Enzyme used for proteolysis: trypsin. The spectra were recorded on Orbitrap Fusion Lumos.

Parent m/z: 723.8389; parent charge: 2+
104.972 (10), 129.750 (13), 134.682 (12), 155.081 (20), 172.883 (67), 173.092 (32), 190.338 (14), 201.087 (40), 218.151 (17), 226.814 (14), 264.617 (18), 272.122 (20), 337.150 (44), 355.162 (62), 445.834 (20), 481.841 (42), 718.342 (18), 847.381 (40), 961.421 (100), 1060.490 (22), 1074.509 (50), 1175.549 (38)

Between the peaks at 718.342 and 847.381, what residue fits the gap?
The two peaks differ by 129.039; this matches glutamate (E), residue mass 129.043.

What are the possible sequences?
EAATLNENQEEAK
Estimated probability: 0.99

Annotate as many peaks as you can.
173.092 a_2; 201.087 b_2; 218.151 y_2; 272.122 b_3; 355.162 b_4-H2O; 718.342 y_6; 847.381 y_7; 961.421 y_8; 1074.509 y_9; 1175.549 y_10

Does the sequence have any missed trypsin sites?
Count: 0.